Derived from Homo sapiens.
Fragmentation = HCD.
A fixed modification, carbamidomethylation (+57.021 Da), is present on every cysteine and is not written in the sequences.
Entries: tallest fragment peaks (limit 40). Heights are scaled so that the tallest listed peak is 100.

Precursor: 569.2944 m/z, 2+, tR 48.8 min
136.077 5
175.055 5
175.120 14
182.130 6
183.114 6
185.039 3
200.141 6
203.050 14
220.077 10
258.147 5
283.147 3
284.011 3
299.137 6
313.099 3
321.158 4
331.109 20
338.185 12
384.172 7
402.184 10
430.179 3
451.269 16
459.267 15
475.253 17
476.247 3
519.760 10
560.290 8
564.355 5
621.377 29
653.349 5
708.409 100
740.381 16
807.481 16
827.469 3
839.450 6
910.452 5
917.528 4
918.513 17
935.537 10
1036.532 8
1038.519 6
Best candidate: (ac)-CQVSGLLYR [high]
Calculated monoisotopic mass: 1136.5648 Da
Precursor error: +8.3 ppm
Explained intensity: 71%
From protein: Protein kinase C-binding protein NELL1 (NELL1, Q92832)
Measured neutral mass: 1136.574 Da
Order not fixed by the main ion series: none
Matched peaks: y6 at 708.41, y5 at 621.38, b2 at 331.11, y8-NH3 at 918.51, y3 at 451.27, y7 at 807.48, y8-H2O++ at 459.27, y1 at 175.12, b1 at 203.05, y2 at 338.19, y8 at 935.54, a3 at 402.18, parent-H2O++ at 560.29, imm. Y at 136.08, y4 at 564.36, a1 at 175.06, internal-SGL at 258.15, y8-H2O at 917.53, y2-NH3 at 321.16, b2-H2O at 313.10, b3 at 430.18